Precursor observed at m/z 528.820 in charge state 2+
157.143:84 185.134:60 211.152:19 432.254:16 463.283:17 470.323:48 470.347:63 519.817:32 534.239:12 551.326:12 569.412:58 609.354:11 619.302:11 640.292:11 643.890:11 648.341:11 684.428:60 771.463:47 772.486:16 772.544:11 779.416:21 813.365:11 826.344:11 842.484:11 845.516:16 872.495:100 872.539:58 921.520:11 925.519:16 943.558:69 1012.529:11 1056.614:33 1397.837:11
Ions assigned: 470.323 = y4, 569.412 = y5, 684.428 = y6, 771.463 = y7, 872.495 = y8, 943.558 = y9, 185.134 = b2, 925.519 = y9-H2O, 463.283 = y9-H2O++, 779.416 = b8-H2O, 519.817 = precursor-H2O++
Shortlist: {"IATSDVPLLK": "99%"}
Chemical formula: C48H85N11O15 | Calculated monoisotopic mass: 1055.6227 Da | Share of listed intensity explained: 54% | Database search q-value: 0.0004 | Neutral mass: 1055.625 Da | Stretches of unproven order: P7-K10

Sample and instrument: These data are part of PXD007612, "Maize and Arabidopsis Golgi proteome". Species listed for the study: Arabidopsis thaliana and Zea mays. Digestion was done with trypsin. Instrument for these spectra: TripleTOF 5600.